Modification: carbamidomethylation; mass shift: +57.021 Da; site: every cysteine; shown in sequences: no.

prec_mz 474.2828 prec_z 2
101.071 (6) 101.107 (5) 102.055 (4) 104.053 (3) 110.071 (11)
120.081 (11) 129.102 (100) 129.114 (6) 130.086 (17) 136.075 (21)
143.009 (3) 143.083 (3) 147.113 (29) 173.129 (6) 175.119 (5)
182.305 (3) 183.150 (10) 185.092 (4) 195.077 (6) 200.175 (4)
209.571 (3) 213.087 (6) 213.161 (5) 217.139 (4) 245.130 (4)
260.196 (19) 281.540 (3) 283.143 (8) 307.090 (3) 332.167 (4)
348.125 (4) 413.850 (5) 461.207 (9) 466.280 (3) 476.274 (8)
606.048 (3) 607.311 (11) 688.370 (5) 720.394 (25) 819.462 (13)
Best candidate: KVIMSEIK - very high, 99%
PTMs: none | Mass error: -1.2 ppm | Matched intensity: 63% | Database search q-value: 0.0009
Annotated peaks: y1-H2O = 129.102, y1 = 147.113, y6 = 720.394, y2 = 260.196, y1-NH3 = 130.086, y7 = 819.462, y5 = 607.311, int IMSE = 461.207, y4 = 476.274, a1 = 101.107, b6 = 688.370, E immonium = 102.055, a2 = 200.175, M immonium = 104.053

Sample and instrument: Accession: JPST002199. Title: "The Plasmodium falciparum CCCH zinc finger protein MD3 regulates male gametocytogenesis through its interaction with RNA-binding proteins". BioID proximity labelling in gametocytes, streptavidin enrichment of biotinylated proteins, then LC-MS/MS proteomics. The enzyme used for digestion was trypsin. Fragmentation: HCD.